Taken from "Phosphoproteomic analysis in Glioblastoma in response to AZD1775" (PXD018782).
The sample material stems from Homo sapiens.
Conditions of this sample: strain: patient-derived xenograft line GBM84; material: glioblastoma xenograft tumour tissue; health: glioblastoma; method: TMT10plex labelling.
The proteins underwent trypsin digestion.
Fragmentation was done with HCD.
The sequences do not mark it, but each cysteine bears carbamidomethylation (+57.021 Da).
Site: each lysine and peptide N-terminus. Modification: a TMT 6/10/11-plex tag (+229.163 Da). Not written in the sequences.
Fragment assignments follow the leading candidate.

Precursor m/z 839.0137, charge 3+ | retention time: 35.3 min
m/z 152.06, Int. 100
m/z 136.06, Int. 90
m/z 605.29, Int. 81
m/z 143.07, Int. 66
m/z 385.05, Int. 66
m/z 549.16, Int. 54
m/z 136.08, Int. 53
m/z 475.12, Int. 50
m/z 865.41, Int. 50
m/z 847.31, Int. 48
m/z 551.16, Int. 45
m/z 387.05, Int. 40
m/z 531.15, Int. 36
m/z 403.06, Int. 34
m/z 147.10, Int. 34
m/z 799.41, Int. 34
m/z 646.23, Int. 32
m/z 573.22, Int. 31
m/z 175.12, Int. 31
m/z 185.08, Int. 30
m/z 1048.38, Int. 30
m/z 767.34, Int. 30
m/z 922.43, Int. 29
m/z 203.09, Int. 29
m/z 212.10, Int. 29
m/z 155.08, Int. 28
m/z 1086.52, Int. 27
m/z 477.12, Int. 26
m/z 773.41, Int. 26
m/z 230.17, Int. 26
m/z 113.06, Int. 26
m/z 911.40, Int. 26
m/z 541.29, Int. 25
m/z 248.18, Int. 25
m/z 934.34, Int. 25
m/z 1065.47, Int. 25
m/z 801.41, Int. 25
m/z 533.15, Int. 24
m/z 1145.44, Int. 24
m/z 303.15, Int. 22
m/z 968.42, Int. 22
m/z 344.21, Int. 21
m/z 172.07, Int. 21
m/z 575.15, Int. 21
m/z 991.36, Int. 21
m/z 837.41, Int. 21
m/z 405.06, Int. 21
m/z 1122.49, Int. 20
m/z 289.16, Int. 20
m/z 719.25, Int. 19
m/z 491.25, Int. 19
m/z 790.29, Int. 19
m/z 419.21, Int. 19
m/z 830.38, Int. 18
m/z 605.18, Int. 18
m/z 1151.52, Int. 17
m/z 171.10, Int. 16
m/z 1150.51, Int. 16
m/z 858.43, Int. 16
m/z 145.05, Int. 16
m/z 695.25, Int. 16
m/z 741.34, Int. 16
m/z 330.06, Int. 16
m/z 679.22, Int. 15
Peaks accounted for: 605.29 is b4; 136.08 is Y immonium; 865.41 is b6; 847.31 is y9; 646.23 is y6; 573.22 is y13^2+; 175.12 is y1; 1048.38 is y12; 922.43 is b7; 212.10 is int(GGP); 1086.52 is b10-64; 230.17 is tag ion; 541.29 is b4-64; 934.34 is y10; 801.41 is b6-64; 1145.44 is y13; 344.21 is b1; 172.07 is int(GGG); 991.36 is y11; 837.41 is a6; 289.16 is y3; 491.25 is b2; 790.29 is y8; 1151.52 is b10 isotope; 1150.51 is b10; 858.43 is b7-64
Hits: {"NM(ox)GGPYGGGNYGPGGSGGSGGY(ph)GGR": 0.99}
Mods: oxidation on M2 and phosphorylation on Y22; Calculated monoisotopic mass: 2514.0223 Da; Error: -1.2 ppm; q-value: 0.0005; From protein: Heterogeneous nuclear ribonucleoproteins A2/B1 (HNRNPA2B1, P22626); Protein positions: 326-350; Observed mass: 2514.019 Da; Stretches of unproven order: P5-Y6, G8-N10, Y11-G12, G18-S19, G20-Y22